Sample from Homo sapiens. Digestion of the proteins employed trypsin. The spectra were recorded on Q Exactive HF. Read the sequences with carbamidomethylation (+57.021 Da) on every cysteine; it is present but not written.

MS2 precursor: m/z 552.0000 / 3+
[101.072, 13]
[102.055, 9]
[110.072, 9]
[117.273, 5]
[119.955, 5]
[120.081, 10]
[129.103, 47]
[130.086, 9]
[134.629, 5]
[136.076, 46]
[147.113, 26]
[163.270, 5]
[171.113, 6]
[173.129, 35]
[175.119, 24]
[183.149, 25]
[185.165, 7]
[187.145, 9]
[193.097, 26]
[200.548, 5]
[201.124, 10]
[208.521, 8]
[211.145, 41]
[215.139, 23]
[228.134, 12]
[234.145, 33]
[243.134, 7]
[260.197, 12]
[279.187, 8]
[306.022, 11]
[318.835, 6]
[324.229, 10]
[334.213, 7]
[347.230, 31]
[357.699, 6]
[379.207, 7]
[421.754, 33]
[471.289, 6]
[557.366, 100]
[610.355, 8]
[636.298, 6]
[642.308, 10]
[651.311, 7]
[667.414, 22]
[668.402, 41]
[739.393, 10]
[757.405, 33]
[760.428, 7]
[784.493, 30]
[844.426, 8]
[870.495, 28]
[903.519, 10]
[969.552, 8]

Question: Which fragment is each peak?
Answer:
147.113 → y1
234.145 → y2
347.230 → y3
557.366 → y5
279.187 → y5++
784.493 → y7
129.103 → b2++
757.405 → b6
379.207 → b6++
870.495 → b7
969.552 → b8
130.086 → y1-NH3
667.414 → y6-H2O
668.402 → y6-NH3
334.213 → y6-H2O++
610.355 → b5-H2O
739.393 → b6-H2O
173.129 → int(IS-CO)
183.149 → int(PI-CO)
201.124 → int(IS)
211.145 → int(PI)
215.139 → int(EL-CO)
228.134 → int(VQ)
243.134 → int(EL)
324.229 → int(PII)
101.072 → imm. Q
102.055 → imm. E

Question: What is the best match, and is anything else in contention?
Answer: KKELEEIVQPIISK, probability 0.99

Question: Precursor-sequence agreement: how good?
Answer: The mass error is +4.2 ppm, as the calculated m/z is 551.9977.

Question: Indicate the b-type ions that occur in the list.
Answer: b2, b6, b7 and b8.